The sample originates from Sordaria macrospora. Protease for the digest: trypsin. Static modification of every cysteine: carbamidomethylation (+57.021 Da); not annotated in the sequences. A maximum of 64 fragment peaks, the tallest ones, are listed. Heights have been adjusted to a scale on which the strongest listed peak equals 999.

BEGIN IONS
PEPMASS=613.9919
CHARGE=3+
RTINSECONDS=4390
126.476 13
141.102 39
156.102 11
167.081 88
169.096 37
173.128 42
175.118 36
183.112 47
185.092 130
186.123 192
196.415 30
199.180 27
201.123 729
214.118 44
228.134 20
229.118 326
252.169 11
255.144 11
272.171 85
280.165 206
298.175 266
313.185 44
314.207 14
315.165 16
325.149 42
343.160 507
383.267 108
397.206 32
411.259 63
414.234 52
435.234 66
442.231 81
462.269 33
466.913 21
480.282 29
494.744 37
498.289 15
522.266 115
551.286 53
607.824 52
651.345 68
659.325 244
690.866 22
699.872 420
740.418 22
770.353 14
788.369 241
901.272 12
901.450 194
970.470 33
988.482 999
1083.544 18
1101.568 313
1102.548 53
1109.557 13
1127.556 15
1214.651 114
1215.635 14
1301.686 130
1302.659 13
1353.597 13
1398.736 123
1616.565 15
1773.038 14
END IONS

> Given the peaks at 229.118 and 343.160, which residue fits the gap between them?
The two peaks differ by 114.042; this matches asparagine (N), residue mass 114.043.

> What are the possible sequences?
DLNVPSLISLEHSYPR (near certain)

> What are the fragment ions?
internal PS-H2O: 167.08
y1: 175.12
internal PS: 185.09
internal NV-CO: 186.12
a2: 201.12
internal NV: 214.12
internal LN: 228.13
b2: 229.12
y2-NH3: 255.14
y2: 272.17
internal PSL-H2O: 280.17
internal PSL: 298.18
internal SLI: 314.21
a3: 315.17
b3-H2O: 325.15
b3: 343.16
internal PSLI: 411.26
a4: 414.23
y3: 435.23
b4: 442.23
y8 2+: 494.74
internal PSLIS: 498.29
y4: 522.27
y9 2+: 551.29
y10 2+: 607.82
y11 2+: 651.35
y5: 659.33
y12-H2O 2+: 690.87
y12 2+: 699.87
y6-H2O: 770.35
y6: 788.37
y7: 901.45
y8-H2O: 970.47
y8: 988.48
y9: 1101.57
y10: 1214.65
y11: 1301.69
y12: 1398.74

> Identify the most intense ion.
The ion observed at m/z 988.482 is y8. It represents the last 8 residues (SLEHSYPR), charge 1+.